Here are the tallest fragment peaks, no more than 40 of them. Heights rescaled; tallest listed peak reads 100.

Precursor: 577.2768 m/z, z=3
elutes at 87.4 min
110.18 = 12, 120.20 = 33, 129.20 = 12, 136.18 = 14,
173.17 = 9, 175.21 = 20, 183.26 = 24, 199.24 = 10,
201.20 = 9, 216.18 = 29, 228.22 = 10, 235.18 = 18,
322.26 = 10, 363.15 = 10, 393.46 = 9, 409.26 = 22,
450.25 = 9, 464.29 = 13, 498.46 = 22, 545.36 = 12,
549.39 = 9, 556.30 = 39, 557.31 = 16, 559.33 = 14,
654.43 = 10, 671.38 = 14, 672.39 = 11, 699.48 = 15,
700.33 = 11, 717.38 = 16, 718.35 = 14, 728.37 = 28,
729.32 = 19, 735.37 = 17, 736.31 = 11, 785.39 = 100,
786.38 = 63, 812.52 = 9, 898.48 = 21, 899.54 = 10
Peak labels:
* 175.21 = y1 +R
* 322.26 = y2 +F
* 409.26 = y3 +S
* 556.30 = y4 +F
* 671.38 = y5 +D
* 728.37 = y6 +G
* 785.39 = y7 +G
* 393.46 = y7++
* 898.48 = y8 +L
* 498.46 = y9++ +P
* 216.18 = b2 +TN
* 363.15 = b3 +F
* 450.25 = b4 +S
* 735.37 = b7 +LN(deam)G
* 545.36 = b5-H2O
* 717.38 = b7-H2O
* 464.29 = b9-H2O++
* 120.20 = F immonium
* 557.31 = y4 13C
* 786.38 = y7 13C
* 899.54 = y8 13C
Possible sequences:
1. TNFSLN(deam)GPLGGDFSFR: 90%
Elemental formula: C78H112N20O25 | Calculated mass: 1728.8107 Da | Stretches of unproven order: T1-N2, L5-G7

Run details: Sample details: organism: Salmonella enterica serovar Typhimurium; material: cells; medium: M9CA medium with glucose. The peptides come from proteins digested with trypsin. Source instrument: Orbitrap Fusion Lumos. MS2 resolution: low (0.5 m/z tolerance).